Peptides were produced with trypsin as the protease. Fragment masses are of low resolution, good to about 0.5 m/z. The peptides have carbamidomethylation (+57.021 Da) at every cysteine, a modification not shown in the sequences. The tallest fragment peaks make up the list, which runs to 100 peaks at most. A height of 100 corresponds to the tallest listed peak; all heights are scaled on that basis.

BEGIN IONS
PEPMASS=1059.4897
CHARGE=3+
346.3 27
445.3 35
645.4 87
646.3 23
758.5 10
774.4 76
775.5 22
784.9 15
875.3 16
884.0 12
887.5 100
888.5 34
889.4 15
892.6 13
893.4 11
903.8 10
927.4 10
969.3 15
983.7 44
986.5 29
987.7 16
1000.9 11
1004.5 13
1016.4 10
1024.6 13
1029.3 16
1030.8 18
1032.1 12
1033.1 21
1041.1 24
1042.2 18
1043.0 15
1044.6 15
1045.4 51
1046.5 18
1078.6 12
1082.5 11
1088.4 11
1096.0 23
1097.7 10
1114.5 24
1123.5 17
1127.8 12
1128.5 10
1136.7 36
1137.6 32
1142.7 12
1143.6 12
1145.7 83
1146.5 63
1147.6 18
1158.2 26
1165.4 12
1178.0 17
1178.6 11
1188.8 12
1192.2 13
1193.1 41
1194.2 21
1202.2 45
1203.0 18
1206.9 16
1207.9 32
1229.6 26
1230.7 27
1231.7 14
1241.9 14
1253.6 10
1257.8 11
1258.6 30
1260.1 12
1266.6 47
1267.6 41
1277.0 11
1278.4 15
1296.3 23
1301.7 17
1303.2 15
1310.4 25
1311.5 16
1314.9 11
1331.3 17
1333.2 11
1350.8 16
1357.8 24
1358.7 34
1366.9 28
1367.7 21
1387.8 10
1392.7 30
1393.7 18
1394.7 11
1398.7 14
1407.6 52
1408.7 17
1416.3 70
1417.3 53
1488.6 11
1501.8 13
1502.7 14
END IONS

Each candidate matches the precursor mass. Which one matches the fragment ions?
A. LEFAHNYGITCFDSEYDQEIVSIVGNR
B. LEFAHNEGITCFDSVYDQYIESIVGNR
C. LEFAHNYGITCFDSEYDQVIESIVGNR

Choice C, LEFAHNYGITCFDSEYDQVIESIVGNR.

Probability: 99%
Identified fragments:
- y8, 887.5
- y6, 645.4
- b19 2+, 1145.7
- y7, 774.4
- b24 2+, 1416.3
- b9, 1045.4
- b21 2+, 1266.6
- b20 2+, 1202.2
- b20-H2O 2+, 1193.1
- b19-H2O 2+, 1136.7
- y4, 445.3
- y23 2+, 1358.7
- y8 iso1, 888.5
- y12, 1392.7
- y9, 986.5
- b23 2+, 1366.9
- y3, 346.3
- y11, 1229.6
- y10, 1114.5
- b18 2+, 1096.0
- y6 iso1, 646.3
- y7 iso1, 775.5
- b9 iso1, 1046.5
- y12 iso1, 1393.7
- y19 2+, 1123.5
- y9 iso1, 987.7
- b7, 875.3
- b13 2+, 784.9
- b26 2+, 1501.8
- b15-H2O 2+, 884.0
- b17 2+, 1032.1
- b10-H2O, 1128.5